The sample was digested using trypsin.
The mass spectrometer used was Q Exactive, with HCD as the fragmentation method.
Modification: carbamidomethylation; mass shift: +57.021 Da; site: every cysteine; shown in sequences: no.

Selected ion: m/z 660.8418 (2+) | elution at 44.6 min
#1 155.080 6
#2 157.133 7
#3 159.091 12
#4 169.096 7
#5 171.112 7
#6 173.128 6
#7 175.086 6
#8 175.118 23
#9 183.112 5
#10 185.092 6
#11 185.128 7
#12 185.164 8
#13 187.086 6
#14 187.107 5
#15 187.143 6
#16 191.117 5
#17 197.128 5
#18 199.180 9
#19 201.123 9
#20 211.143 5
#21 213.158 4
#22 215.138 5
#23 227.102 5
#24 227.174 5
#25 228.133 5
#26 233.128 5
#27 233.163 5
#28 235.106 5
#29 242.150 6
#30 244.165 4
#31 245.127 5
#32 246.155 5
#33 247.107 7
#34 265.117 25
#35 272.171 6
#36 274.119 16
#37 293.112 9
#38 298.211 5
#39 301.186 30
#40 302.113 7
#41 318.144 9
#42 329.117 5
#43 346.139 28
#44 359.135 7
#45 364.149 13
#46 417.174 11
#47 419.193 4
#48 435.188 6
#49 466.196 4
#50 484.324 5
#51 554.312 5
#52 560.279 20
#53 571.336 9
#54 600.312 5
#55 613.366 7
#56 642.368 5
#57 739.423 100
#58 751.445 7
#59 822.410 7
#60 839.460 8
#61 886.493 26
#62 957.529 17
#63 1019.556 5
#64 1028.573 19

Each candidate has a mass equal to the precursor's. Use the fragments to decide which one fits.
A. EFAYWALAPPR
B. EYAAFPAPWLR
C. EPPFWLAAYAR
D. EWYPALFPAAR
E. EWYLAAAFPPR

B, namely EYAAFPAPWLR. Count of matched b and y ions: 2 for A, 10 for B, 3 for C, 2 for D and 2 for E.

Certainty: 0.99
What each peak is:
m/z 159.091: imm(W)
m/z 169.096: int. PA
m/z 175.118: y1+
m/z 235.106: int. YA
m/z 245.127: int. FP
m/z 265.117: a2+
m/z 293.112: b2+
m/z 346.139: b3-H2O+
m/z 364.149: b3+
m/z 417.174: b4-H2O+
m/z 435.188: b4+
m/z 554.312: y4-NH3+
m/z 571.336: y4+
m/z 642.368: y5+
m/z 739.423: y6+
m/z 886.493: y7+
m/z 957.529: y8+
m/z 1028.573: y9+